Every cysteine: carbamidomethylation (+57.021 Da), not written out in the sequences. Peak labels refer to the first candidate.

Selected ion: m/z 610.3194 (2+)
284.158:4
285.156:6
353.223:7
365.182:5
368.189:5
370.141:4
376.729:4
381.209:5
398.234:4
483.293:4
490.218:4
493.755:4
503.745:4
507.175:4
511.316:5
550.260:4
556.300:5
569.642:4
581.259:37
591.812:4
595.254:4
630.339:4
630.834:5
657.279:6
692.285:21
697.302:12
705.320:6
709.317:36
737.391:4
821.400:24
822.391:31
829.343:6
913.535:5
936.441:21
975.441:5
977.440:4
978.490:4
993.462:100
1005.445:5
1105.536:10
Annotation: 365.182 is y3 +SMK | 581.259 is y5 +SE | 709.317 is y6 +Q | 822.391 is y7 +L | 936.441 is y8 +N | 993.462 is y9 +G | 398.234 is b4 | 511.316 is b5 +L | 692.285 is y6-NH3 | 975.441 is y9-H2O | 381.209 is b4-NH3 | 285.156 is internal LGN
Peptide candidates:
1) LLGNLQSESMK (99%)
Calculated monoisotopic mass: 1218.6278 Da; Error: -2.9 ppm; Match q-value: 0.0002; Protein match: WD repeat-containing protein 35 (Wdr35, Q8BND3); Location: 733-743; Species: Mus musculus; Neutral mass: 1218.624 Da; Order not fixed by the main ion series: S7-E8, S9-K11

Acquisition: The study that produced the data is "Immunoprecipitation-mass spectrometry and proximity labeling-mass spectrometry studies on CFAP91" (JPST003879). Sample origin: Mus musculus. The study asks which proteins interact with or lie close to the radial spoke 3 protein CFAP91 in mouse testis and sperm. Testis lysates from wild-type mice and from Cfap91 knockout mice rescued with a CFAP91-BioID2-3xFLAG transgene were immunoprecipitated with anti-FLAG. Sperm from the same genotypes were biotin-labelled and streptavidin pull-downs were analysed by LC-MS/MS. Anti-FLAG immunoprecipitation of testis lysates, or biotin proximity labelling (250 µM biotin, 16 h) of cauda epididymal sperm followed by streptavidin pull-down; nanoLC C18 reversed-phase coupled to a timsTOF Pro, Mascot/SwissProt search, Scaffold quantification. Conditions of this sample: method: nanoLC-MS/MS, timsTOF Pro. enzyme=trypsin.